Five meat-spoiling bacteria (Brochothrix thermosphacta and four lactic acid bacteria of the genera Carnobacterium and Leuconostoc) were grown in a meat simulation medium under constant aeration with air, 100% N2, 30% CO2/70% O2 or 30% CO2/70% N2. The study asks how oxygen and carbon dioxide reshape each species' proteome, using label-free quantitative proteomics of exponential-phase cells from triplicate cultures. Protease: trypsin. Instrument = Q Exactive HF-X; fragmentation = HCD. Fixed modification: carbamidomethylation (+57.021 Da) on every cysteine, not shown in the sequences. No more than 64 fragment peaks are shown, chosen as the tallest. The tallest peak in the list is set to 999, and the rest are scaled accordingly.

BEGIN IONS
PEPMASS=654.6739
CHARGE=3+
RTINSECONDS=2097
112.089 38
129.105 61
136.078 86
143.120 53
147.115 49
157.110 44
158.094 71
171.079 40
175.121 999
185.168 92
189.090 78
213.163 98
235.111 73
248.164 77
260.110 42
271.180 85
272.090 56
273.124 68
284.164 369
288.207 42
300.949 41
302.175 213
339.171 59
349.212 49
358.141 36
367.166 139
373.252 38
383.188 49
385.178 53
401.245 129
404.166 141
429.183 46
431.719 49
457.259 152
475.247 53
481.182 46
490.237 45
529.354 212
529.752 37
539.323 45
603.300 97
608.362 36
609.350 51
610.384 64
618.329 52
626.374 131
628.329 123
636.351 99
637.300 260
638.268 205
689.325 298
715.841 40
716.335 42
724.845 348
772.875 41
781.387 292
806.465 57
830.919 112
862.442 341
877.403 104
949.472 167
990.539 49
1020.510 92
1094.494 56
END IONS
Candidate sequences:
1) STIVLAGDNAASPHGNPGQR: 99%
PTMs: none
Formula: C81H132N28O29
Error: +14.4 ppm
From protein: Xaa-Pro peptidase family protein (RAK27_06800, A0AAW9K7V1)
Order not fixed by the main ion series: S1-T2, G7-D8, N9-A10, P13-H14, G15-N16, P17-Q19
Peak annotations: R-NH3 immonium 112.09, y1-H2O 157.11, y1-NH3 158.09, b2-H2O 171.08, y1 175.12, int(IV-CO) 185.17, b2 189.09, int(IV) 213.16, b3-H2O 284.16, b3 302.18, int(AGDN) 358.14, a4 373.25, b4 401.25, y8^2+ 431.72, y4 457.26, y12^2+ 603.30, y6 628.33, y14^2+ 689.33, y15-H2O^2+ 715.84, y15-NH3^2+ 716.34, y15^2+ 724.85, y16-NH3^2+ 772.88, y16^2+ 781.39, y17^2+ 830.92, y8 862.44, y9 949.47, y10 1020.51